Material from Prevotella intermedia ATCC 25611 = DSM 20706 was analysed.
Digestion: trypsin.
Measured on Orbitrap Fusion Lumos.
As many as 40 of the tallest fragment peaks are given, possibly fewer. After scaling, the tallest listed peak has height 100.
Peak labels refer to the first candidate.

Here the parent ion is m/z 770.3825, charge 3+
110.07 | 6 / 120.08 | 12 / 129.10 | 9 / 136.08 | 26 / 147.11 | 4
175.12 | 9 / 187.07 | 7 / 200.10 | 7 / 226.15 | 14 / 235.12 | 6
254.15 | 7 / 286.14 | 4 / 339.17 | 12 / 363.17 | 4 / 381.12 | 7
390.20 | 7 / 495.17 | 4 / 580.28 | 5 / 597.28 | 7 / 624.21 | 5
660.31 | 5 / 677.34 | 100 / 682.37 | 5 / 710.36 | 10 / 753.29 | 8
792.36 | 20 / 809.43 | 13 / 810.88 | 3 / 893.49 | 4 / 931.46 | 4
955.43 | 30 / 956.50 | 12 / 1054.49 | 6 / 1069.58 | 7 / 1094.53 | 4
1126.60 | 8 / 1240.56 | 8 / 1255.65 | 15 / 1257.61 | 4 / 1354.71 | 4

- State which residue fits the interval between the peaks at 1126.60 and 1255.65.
  Difference 129.05, in line with glutamate (E) (residue mass 129.04).

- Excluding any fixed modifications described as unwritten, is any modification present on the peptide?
  No modification to report.

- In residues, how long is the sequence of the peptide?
  The peptide has 19 residues.

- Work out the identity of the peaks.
  * 175.12 = y1 +R
* 580.28 = y4 +NQY
* 677.34 = y5 +P
* 339.17 = y5++
* 792.36 = y6 +D
* 955.43 = y7 +Y
* 1054.49 = y8 +V
* 1240.56 = y10 +GE
* 200.10 = b2 +AQ
* 363.17 = b3 +Y
* 597.28 = b5 +PH
* 710.36 = b6 +I
* 809.43 = b7 +V
* 956.50 = b8 +F
* 1069.58 = b9 +I
* 1126.60 = b10 +G
* 1255.65 = b11 +E
* 1354.71 = b12 +V
* 660.31 = y5-NH3
* 682.37 = a6
* 187.07 = int(GE)
* 235.12 = int(PH)
* 286.14 = int(GEV)
* 110.07 = imm(H)
* 120.08 = imm(F)
* 136.08 = imm(Y)

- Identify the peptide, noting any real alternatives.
  AQYPHIVFIGEVYDPNQYR
Match probability: 0.99

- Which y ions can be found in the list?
  y1, y4, y5, y6, y7, y8 and y10.

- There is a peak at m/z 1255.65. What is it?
  m/z 1255.65 corresponds to b11, i.e. the first 11 residues (AQYPHIVFIGE), charge 1+.

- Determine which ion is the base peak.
  Peak at m/z 677.34, assigned y5: the last 5 residues (PNQYR), charge 1+.